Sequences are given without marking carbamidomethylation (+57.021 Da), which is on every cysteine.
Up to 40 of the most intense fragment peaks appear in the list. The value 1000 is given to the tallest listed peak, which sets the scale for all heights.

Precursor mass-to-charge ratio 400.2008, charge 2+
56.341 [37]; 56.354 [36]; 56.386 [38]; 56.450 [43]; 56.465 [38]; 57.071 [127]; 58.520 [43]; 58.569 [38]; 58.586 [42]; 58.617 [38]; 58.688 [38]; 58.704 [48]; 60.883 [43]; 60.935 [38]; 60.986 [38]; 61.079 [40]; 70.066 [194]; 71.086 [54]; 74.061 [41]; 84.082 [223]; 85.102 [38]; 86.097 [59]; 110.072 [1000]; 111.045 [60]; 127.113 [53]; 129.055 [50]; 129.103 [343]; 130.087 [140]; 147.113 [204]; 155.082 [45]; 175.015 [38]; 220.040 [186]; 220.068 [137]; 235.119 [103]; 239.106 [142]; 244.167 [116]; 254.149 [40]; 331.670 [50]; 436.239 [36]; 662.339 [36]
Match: HPESTTK, probability 0.90
Mods: none | Chemical formula: C33H54N10O13 | Calculated mass: 798.3872 Da | Intensity explained: 58% | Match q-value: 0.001 | Source protein: Protein purity of essence (poe, Q9VLT5) | Residues: 142-148 | Order not shown by the fragments: S4-T6
Marked peaks: 110.07 -> imm(H); 129.10 -> y_1-H2O; 84.08 -> imm(K-NH3); 147.11 -> y_1; 70.07 -> imm(P); 130.09 -> y_1-NH3; 235.12 -> b_2; 331.67 -> y_6^2; 74.06 -> imm(T); 436.24 -> y_4; 662.34 -> y_6

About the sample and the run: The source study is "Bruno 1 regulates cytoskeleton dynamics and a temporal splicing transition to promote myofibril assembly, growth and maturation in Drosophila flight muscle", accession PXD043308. The sample analysed here came from Drosophila melanogaster. Experimental condition: material: flight muscle. The sample was digested using trypsin. The fragmentation method was HCD, and the measurements were made on Q Exactive HF.